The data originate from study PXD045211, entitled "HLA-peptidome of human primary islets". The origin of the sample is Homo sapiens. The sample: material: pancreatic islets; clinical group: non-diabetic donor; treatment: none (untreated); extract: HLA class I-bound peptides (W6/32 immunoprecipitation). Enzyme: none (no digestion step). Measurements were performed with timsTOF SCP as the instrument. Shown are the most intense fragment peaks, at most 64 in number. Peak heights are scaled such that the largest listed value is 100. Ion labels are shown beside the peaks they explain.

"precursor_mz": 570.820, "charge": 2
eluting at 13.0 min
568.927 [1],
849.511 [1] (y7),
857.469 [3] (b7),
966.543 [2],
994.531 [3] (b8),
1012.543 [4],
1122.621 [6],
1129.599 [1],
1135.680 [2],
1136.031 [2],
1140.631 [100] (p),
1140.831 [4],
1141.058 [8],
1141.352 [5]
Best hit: YQARPQLHK
Certainty: 90%
Modified residues: none
Monoisotopic mass: 1139.6200 Da
Share of listed intensity explained: 75%
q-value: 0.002
Protein match: E3 ubiquitin/ISG15 ligase TRIM25 (TRIM25, Q14258)
Organism: Homo sapiens
Precursor neutral mass: 1139.625 Da
Order not shown by the fragments: Y1-Q2, A3-L7